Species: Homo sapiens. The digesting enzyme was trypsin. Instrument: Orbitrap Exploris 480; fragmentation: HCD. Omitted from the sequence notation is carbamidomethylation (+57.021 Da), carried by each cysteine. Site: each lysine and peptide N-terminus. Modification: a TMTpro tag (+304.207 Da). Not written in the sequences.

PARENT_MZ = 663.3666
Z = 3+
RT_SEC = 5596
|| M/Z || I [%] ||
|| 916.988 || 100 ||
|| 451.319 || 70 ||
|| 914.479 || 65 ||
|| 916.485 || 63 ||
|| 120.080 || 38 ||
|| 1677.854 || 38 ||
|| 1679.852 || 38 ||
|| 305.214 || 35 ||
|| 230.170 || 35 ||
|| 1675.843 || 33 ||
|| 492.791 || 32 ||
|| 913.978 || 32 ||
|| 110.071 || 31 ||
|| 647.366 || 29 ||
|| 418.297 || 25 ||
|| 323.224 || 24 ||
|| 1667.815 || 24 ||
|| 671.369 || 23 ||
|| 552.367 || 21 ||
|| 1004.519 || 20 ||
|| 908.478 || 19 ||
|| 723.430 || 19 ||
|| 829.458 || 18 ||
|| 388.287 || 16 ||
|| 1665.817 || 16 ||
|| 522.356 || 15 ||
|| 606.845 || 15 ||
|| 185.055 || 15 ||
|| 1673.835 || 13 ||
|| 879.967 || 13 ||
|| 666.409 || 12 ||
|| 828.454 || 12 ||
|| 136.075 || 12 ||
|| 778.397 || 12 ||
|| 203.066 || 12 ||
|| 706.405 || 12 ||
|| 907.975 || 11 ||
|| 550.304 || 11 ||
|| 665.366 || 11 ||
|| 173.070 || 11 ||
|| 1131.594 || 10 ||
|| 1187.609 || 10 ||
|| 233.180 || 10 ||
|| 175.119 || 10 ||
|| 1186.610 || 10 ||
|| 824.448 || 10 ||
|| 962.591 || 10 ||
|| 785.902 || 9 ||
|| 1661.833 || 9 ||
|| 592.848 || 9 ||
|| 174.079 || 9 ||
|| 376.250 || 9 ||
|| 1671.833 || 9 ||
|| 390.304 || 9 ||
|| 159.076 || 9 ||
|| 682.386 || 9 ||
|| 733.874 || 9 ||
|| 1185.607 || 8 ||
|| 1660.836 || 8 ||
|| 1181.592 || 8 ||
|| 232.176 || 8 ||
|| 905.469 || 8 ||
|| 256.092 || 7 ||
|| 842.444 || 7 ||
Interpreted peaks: y1 at 451.319, cleaved tag at 305.214, b3 at 647.366, b1 at 418.297, y9^2 at 671.369, y2 at 522.356, y7^2 at 550.304, y6 at 962.591, y11^2 at 785.902, a1 at 390.304
Top candidate: LNDLEDALQQAK plus a sodium ion in place of a proton (+21.982 Da), site not determined
Probability: 90%
Lower-ranked matches: nothing close
Protein: Keratin, type II cytoskeletal 1 (KRT1, P04264) | Residues: 444-455 | Species: Homo sapiens